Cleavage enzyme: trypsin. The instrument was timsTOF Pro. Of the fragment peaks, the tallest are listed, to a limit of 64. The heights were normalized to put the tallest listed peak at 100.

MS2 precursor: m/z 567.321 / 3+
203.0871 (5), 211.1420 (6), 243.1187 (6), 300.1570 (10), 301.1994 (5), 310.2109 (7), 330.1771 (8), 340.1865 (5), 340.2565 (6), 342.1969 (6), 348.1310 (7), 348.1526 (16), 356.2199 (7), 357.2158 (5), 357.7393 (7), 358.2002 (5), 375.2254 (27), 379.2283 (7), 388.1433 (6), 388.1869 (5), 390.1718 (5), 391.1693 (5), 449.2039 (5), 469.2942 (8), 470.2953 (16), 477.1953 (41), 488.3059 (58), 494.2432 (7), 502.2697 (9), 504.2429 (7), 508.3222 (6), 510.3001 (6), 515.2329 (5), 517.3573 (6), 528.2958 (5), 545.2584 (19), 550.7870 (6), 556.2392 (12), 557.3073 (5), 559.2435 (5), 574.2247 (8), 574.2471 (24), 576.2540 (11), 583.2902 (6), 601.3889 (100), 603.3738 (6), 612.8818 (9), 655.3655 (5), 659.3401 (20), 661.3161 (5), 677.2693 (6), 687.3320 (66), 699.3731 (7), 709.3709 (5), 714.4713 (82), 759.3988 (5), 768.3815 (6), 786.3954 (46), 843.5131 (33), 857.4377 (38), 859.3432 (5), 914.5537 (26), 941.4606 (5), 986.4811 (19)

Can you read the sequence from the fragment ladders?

From precursor m/z 567.321 and charge 3+, the neutral mass comes to 1698.941 Da.

y ions read from the C-terminal end; the starting point is water plus a proton (19.018):
y ion 375.2254: +356.2076 = a gap, left open
y ion 488.3059: +113.0805 = L/I
y ion 601.3889: +113.0830 = L/I
y ion 714.4713: +113.0824 = L/I
y ion 843.5131: +129.0418 = E
y ion 914.5537: +71.0406 = A
MH+ - last y ion: 785.39 = a gap, left open

The b-ion series, read from the N-terminus, with a start of 1.007 (one proton):
b ion 348.1526: +347.1453 = a gap, left open
b ion 477.1953: +129.0427 = E
b ion 574.2471: +97.0518 = P
b ion 687.3320: +113.0849 = L/I
b ion 786.3954: +99.0634 = V
b ion 857.4377: +71.0423 = A
b ion 986.4811: +129.0434 = E

Result: <gap 347.1453>EPLVAELLL<gap 356.2076>, incomplete where a mass is shown. Mass does not tell L from I, so L stands for either.

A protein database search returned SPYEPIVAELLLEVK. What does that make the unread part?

SPY accounts for the 347.1453 gap (calc. 347.148).
EVK accounts for the 356.2076 gap (calc. 356.206).
Calculated mass 1698.944 Da; observed 1698.941 Da.

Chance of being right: 0.99
Peaks accounted for:
211.1420 internal-PI
301.1994 y_5++
310.2109 internal-PIV
340.1865 internal-EPI
340.2565 internal-LLL
348.1526 b_3
357.2158 y_3-H2O
357.7393 y_6++
358.2002 y_3-NH3
375.2254 y_3
449.2039 a_4
470.2953 y_4-H2O
477.1953 b_4
488.3059 y_4
556.2392 b_5-H2O
574.2471 b_5
601.3889 y_5
603.3738 y_11-H2O++
659.3401 a_6
687.3320 b_6
714.4713 y_6
768.3815 b_7-H2O
786.3954 b_7
843.5131 y_7
857.4377 b_8
914.5537 y_8
986.4811 b_9